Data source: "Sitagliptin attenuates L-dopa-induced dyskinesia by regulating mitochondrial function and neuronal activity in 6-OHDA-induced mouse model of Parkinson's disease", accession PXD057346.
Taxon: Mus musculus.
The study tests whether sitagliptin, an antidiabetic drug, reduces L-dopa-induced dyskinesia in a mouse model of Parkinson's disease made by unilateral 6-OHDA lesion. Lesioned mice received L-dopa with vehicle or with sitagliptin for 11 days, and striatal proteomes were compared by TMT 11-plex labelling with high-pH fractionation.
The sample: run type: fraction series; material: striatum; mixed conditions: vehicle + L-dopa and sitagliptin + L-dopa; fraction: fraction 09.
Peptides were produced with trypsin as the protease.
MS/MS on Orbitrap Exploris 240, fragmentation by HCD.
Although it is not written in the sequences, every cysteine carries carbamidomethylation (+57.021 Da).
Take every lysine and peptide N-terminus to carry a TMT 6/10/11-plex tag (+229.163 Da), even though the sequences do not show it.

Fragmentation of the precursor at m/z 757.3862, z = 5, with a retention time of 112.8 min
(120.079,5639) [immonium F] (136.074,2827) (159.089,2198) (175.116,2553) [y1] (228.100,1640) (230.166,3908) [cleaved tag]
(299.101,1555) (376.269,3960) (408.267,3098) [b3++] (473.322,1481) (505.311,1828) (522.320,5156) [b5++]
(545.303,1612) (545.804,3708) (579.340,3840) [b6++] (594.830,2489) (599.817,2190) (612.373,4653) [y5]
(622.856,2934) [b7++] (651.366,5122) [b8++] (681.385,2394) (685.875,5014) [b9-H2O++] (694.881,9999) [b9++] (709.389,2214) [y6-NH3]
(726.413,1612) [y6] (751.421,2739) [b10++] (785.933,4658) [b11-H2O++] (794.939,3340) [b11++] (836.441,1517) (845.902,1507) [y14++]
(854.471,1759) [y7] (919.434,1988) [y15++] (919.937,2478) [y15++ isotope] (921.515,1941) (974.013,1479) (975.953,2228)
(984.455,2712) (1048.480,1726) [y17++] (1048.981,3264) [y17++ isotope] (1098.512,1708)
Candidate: KLDLDNSGSLSVEEFMSLPELQQNPLVQR plus a calcium ion in place of two protons (+37.947 Da), site not determined (fairly high, 90%)
Source protein: Calcineurin subunit B type 1 (Ppp3r1, Q63810)
Protein positions: 29-57
Neutral mass: 3781.895 Da